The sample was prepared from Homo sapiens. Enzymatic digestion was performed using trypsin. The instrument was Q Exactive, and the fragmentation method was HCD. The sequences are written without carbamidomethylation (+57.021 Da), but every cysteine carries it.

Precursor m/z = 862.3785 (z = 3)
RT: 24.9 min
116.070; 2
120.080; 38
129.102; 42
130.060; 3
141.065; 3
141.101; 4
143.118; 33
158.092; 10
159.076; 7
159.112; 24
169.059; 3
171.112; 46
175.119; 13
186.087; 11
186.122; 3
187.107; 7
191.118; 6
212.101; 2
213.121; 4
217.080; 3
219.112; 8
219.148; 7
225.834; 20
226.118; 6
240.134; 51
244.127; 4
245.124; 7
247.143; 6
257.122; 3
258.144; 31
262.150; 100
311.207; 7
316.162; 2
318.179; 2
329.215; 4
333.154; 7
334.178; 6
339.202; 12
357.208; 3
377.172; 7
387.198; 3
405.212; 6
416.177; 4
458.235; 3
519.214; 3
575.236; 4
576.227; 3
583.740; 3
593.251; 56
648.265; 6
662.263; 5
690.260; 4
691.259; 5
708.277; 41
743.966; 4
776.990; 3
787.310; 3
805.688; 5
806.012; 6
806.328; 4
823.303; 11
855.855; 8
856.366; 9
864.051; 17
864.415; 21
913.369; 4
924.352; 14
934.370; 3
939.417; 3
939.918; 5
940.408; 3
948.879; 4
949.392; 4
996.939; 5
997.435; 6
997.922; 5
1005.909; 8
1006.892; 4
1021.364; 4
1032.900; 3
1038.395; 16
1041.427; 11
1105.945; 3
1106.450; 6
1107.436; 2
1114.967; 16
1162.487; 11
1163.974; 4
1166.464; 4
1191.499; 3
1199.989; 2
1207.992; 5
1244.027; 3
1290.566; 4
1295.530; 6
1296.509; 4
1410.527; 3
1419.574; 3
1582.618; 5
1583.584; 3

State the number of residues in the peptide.
Residues: 24.

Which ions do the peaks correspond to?
y(1) 175.119, y(2) 262.150, y(3) 377.172, y(5) 593.251, y(6) 708.277, y(7) 823.303, y(8) 924.352, y(9) 1038.395, y(10)(2+) 583.740, y(11) 1295.530, y(11)(2+) 648.265, y(14) 1582.618, y(15)(2+) 855.855, y(16)(2+) 913.369, y(17)(2+) 948.879, y(18)(2+) 1005.909, y(19)(2+) 1041.427, y(20)(2+) 1114.967, b(2) 171.112, b(3) 258.144, b(4) 357.208, b(18)(2+) 939.417, b(19)(2+) 996.939, b(22)(2+) 1162.487, y(1)-NH3 158.092, y(2)-NH3 245.124, y(5)-H2O 575.236, y(5)-NH3 576.227, y(6)-H2O 690.260, y(6)-NH3 691.259, y(9)-NH3 1021.364, y(19)-NH3(2+) 1032.900, y(20)-H2O(2+) 1105.945, y(20)-NH3(2+) 1106.450, b(3)-H2O 240.134, b(4)-H2O 339.202, a(2) 143.118, a(4) 329.215, precursor-H2O(3+) 856.366, int AS-H2O 141.065, int AS 159.076, int SV-CO 159.112, int AN 186.087, int KG 186.122, int SV 187.107, int FA-CO 191.118, int TD 217.080, int FA 219.112, int VF-CO 219.148, int DK 244.127, int VF 247.143, int ANA 257.122, int VFA 318.179, int FAN 333.154, int SVF 334.178, int ASVF 405.212, int DKGD 416.177, imm(F) 120.080, b(18)(2+) 13C 939.918, b(19)(2+) 13C 997.435

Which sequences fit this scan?
VASVFANADKGDDEKNTDN[Deamidated]SEDSR 0.99

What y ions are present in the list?
y1, y2, y3, y5, y6, y7, y8, y9, y10, y11, y14, y15, y16, y17, y18, y19 and y20.

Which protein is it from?
Protein polybromo-1 (PBRM1, Q86U86), residues 1097 to 1120.